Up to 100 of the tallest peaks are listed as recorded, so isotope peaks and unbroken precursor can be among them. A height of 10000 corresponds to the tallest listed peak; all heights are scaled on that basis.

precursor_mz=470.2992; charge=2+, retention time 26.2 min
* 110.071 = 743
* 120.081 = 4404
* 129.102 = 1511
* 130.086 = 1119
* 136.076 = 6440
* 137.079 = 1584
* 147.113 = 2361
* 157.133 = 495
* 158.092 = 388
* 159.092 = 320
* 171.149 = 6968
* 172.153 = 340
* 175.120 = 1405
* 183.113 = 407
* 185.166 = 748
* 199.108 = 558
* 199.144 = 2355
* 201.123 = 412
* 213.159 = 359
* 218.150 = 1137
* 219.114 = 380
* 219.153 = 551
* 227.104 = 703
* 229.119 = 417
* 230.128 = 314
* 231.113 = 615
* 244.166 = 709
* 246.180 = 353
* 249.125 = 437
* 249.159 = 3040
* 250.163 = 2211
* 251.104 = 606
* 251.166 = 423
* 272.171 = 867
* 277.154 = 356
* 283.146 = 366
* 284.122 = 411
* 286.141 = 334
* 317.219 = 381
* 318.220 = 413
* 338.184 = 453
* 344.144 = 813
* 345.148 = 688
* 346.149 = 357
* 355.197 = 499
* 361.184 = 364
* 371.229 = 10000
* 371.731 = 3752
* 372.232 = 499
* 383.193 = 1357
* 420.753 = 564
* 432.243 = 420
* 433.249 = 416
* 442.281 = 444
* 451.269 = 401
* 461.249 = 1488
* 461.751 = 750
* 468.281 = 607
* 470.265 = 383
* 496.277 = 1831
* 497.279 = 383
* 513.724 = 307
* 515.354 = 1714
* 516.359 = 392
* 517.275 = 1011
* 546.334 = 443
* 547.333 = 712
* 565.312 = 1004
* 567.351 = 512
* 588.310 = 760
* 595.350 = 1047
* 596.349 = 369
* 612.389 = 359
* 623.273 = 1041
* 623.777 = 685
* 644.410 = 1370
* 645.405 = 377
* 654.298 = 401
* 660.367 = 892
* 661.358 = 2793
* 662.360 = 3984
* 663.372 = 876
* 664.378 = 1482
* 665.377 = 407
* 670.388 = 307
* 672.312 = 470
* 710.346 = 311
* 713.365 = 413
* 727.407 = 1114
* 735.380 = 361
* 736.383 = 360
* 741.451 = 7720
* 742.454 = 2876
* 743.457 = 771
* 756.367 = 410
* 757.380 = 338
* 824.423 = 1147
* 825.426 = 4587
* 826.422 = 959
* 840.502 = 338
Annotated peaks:
| m/z | ion |
|---|---|
| 147.113 | y1 |
| 246.180 | y2 |
| 515.354 | y5 |
| 741.451 | y7 |
| 371.229 | y7 2+ |
| 199.144 | b2 |
| 129.102 | y1-H2O |
| 130.086 | y1-NH3 |
| 171.149 | a2 |
| 284.122 | internal-PEG |
| 286.141 | internal-EGV |
| 383.193 | internal-VPEG |
| 496.277 | internal-PEGVL |
| 172.153 | a2 M+1 |
| 371.731 | y7 2+ M+1 |
| 372.232 | y7 2+ M+2 |
| 497.279 | internal-PEGVL M+1 |
| 516.359 | y5 M+1 |
| 742.454 | y7 M+1 |
| 743.457 | y7 M+2 |
Top candidate: VVPEGVLVK - high, 99%
Matched intensity: 39%; Observed mass: 938.584 Da; Order not shown by the fragments: P3-E4, G5-L7

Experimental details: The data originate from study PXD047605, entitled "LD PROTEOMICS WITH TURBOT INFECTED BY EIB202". Sample origin: Scophthalmus maximus. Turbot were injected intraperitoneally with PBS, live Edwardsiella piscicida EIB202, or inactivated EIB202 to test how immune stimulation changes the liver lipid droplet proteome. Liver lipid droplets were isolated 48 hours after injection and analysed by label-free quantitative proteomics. The sample: material: liver lipid droplets; time: 48 hours post-injection; treatment: PBS injection (control). The protease here was trypsin. Run on Q Exactive HF, fragmented with HCD.